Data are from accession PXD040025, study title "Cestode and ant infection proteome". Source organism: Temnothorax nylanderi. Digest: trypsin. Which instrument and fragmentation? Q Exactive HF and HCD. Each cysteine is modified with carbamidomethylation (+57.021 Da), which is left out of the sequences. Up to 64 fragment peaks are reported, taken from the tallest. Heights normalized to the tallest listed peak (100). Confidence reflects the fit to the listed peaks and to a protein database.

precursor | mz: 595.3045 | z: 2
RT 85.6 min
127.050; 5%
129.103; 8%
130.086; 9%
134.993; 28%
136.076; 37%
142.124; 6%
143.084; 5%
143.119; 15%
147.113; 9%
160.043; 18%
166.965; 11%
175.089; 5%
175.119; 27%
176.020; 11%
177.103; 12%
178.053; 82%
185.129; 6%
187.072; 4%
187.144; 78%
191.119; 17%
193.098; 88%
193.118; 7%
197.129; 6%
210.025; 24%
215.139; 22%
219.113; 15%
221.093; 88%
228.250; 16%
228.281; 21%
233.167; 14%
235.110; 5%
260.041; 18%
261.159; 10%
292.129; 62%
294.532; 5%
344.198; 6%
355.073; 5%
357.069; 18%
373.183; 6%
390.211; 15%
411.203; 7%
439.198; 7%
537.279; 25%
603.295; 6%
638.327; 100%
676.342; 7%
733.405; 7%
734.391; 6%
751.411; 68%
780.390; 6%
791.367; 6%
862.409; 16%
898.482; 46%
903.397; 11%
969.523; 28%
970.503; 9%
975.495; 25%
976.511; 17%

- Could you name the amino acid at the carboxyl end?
  Arginine [R].

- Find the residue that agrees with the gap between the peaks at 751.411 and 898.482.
  The difference is 147.071, which corresponds to phenylalanine (F), residue mass 147.068.

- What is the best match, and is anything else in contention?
  #1 GYAFITFTNR, 99%

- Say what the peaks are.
  175.119 y1+ | 390.211 y3+ | 537.279 y4+ | 638.327 y5+ | 751.411 y6+ | 898.482 y7+ | 969.523 y8+ | 221.093 b2+ | 292.129 b3+ | 439.198 b4+ | 373.183 y3-NH3+ | 733.405 y6-H2O+ | 734.391 y6-NH3+ | 193.098 a2+ | 411.203 a4+ | 187.144 internal IT-CO | 191.119 internal AF-CO | 197.129 internal IT-H2O | 215.139 internal IT | 219.113 internal AF | 233.167 internal FI-CO | 235.110 internal YA | 261.159 internal FI | 136.076 Y immonium

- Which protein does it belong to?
  Heterogeneous nuclear ribonucleoprotein R isoform X1 (LOC112468414, A0A6J1REF6, Temnothorax curvispinosus), residues 202 to 211; number of other genes with the same peptide: 1.

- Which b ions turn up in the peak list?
  b2, b3 and b4.